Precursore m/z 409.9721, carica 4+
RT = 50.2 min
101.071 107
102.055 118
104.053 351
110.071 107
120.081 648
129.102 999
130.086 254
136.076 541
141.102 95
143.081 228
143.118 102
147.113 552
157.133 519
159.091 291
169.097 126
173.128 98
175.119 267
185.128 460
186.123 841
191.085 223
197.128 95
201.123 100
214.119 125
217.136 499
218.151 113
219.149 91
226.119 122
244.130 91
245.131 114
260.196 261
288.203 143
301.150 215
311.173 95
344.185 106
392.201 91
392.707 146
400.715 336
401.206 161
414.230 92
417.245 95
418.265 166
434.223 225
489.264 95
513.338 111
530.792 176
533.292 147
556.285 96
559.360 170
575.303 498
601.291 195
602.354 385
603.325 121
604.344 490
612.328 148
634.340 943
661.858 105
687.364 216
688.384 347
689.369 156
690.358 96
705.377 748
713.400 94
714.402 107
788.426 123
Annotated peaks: 129.10 -> y1-H2O | 147.11 -> y1 | 136.08 -> imm Y | 159.09 -> imm W | 260.20 -> y2 | 130.09 -> y1-NH3 | 530.79 -> y9++ | 689.37 -> y5 | 612.33 -> y10++ | 788.43 -> y6 | 603.33 -> y10-H2O++ | 102.06 -> imm E | 661.86 -> y11++ | 414.23 -> b4
Best hit: ADKVYSGKVENWIK, 0.99
Formula: C75H117N19O22
Error: -1.7 ppm
Precursor neutral mass: 1635.859 Da
Order not fixed by the main ion series: A1-K3, S6-K8, E10-W12

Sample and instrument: Protease used: trypsin. The instrument was Orbitrap Exploris 480, and the fragmentation method was HCD.